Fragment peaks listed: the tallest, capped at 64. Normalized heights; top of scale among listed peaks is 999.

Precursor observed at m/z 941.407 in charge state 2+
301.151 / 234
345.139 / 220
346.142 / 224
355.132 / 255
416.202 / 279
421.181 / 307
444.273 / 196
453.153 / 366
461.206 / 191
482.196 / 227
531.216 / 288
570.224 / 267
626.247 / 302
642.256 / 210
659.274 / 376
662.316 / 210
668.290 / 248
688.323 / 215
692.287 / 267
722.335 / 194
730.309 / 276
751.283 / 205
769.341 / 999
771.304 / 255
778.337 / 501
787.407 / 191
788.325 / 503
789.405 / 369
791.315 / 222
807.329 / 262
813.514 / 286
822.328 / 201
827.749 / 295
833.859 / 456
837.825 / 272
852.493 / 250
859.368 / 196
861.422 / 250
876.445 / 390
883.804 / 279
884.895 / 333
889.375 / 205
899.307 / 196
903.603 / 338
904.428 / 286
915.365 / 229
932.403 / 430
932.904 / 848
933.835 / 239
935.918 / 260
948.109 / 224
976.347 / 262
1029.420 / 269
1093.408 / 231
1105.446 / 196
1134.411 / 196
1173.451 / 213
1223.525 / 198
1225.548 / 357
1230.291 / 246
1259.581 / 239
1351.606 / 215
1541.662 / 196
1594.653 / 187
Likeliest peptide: NTEWGAFGDDGSLEDIR, fairly confident
Mods: none; Elemental formula: C80H116N22O31; Intensity explained: 32%; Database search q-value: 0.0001; Observed mass: 1880.799 Da; Termini: one end was not made by the enzyme
Ion assignments:
- y7, 789.405
- y8, 904.428
- y11, 1223.525
- y13, 1351.606
- y14(2+), 769.341
- y15(2+), 833.859
- b3, 345.139
- b4, 531.216
- b6, 659.274
- b10, 1093.408
- b5-H2O, 570.224
- b6-NH3, 642.256
- b7-H2O, 788.325
- p-H2O(2+), 932.403
- p-NH3(2+), 932.904

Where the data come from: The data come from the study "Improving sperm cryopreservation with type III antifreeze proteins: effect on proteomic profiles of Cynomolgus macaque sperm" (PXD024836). For digestion, trypsin was used. What were the spectra measured on? timsTOF Pro.